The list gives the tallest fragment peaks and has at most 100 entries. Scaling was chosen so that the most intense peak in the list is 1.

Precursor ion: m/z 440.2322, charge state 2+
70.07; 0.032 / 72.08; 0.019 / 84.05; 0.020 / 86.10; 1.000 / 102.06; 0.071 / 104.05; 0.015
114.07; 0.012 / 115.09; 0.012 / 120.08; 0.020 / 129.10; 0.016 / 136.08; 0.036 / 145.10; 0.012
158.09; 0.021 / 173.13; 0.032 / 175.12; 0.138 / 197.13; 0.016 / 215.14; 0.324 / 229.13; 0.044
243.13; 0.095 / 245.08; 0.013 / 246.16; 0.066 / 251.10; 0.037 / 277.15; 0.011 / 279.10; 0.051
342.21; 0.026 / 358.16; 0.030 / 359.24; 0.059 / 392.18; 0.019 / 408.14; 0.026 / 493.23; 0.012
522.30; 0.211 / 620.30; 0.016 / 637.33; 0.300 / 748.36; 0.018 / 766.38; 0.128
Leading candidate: LEDYIAR - 99%
Modified residues: none | Chemical formula: C39H62N10O13 | Monoisotopic mass: 878.4498 Da | Error: +0.1 ppm | Matched intensity: 93% | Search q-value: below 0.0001 | Protein's organism: Gibberella zeae | Residues whose order the peaks leave open: none
Interpreted peaks:
86.10  imm. L/I
215.14  a2
637.33  y5
522.30  y4
175.12  y1
766.38  y6
243.13  b2
102.06  imm. E
246.16  y2
359.24  y3
279.10  int. DY
229.13  y2-NH3
251.10  int. DY-CO
136.08  imm. Y
358.16  b3
342.21  y3-NH3
408.14  int. EDY
158.09  y1-NH3
84.05  imm. E-H2O
392.18  int. DYI
748.36  y6-H2O
620.30  y5-NH3
245.08  int. ED
277.15  int. YI

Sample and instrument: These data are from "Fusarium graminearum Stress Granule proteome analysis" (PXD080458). Sample species: Fusarium graminearum. Peptides were generated by digestion with trypsin. The measurements were made on Q Exactive.